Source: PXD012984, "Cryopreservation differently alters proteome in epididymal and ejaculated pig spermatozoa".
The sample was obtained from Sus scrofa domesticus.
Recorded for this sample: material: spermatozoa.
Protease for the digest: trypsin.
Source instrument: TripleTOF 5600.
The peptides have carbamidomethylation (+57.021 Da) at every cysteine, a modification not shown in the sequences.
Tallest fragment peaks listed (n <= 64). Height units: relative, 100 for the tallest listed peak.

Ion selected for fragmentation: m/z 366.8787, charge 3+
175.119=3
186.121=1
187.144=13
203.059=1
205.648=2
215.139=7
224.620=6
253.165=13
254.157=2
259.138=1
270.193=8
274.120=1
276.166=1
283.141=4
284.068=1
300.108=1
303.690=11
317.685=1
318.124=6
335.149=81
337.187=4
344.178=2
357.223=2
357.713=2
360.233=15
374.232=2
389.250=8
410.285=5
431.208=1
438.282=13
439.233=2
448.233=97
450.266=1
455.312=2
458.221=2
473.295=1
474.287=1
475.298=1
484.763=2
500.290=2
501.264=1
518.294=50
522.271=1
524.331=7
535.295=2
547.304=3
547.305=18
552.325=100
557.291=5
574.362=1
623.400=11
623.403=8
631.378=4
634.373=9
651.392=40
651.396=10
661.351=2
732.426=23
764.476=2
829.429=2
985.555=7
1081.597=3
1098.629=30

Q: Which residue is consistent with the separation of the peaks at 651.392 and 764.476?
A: Between the peaks lies a gap of 113.084, matching leucine or isoleucine (L/I), for which the residue mass is 113.084.

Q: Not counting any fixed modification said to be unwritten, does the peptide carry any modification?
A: None to report.

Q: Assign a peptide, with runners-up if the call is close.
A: {"IRPANVICR": "99%"}

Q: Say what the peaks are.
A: b5 = 552.325, y3 = 448.233, y2 = 335.149, b6 = 651.392, b4 = 438.282, b2-NH3 = 253.165, a6 = 623.400, b6-NH3 = 634.373, b2 = 270.193, a5 = 524.331, y2-NH3 = 318.124, y3++ = 224.620, a4 = 410.285, internal PAN = 283.141, y1 = 175.119, y4 = 547.304, y5 = 661.351, b7 = 764.476, b7-NH3++ = 374.232, b5-NH3 = 535.295, y8-NH3++ = 484.763, y7 = 829.429, internal IC = 274.120, y3-NH3 = 431.208, b6-NH3++ = 317.685

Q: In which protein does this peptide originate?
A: Disintegrin and metalloproteinase domain-containing protein 5-like (A0A5G2QTR7), residues 437 to 445 (shared; other genes: 6).

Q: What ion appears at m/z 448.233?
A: The annotation at m/z 448.233 is y3, which stands for the last 3 residues (ICR), charge 1+.

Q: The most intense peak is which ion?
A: The peak at m/z 552.325 comes from b5, that is, the first 5 residues (IRPAN), charge 1+.